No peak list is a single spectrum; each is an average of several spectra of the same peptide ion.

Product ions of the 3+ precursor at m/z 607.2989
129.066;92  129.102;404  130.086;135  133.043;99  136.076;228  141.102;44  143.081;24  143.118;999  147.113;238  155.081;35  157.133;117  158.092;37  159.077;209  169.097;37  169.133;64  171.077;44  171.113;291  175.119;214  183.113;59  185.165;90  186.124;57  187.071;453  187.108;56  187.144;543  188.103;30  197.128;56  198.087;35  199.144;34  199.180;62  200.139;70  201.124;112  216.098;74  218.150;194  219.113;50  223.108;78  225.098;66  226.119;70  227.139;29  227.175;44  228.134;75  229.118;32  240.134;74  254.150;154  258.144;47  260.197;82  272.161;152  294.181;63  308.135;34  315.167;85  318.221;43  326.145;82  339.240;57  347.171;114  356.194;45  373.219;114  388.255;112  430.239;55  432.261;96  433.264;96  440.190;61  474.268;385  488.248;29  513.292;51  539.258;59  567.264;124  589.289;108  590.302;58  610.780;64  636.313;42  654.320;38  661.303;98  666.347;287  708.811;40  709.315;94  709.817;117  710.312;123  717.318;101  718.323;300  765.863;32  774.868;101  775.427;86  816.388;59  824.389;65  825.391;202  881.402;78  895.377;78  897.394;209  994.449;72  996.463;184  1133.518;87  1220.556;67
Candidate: GITINTSHVE[+15.9949]YDTPTR 99%
PTMs: oxidation on E10
Marked peaks: 136.076 Imm-Y | 143.118 a2 | 158.092 y1-NH3 | 171.113 b2 | 175.119 y1 | 188.103 int. NT-CO | 198.087 int. NT-H2O | 200.139 int. IN-CO | 216.098 int. NT | 225.098 int. SH | 228.134 int. IN | 254.150 b3-H2O | 272.161 b3 | 308.135 int. TSH-H2O | 326.145 int. TSH | 356.194 y3-NH3 | 373.219 y3 | 440.190 int. NTSH | 474.268 y4 | 567.264 y9++ | 589.289 y5 | 590.302 y5 13C | 610.780 y10++ | 661.303 y11++ | 709.315 y12-H2O++ | 709.817 y12-NH3++ | 710.312 y12-NH3++ 13C | 718.323 y12++ | 765.863 y13-H2O++ | 774.868 y13++ | 816.388 y14-H2O++ | 825.391 y14++ | 897.394 y7 | 996.463 y8 | 1133.518 y9 | 1220.556 y10

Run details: Source organism: Escherichia coli. Fragmentation used: HCD.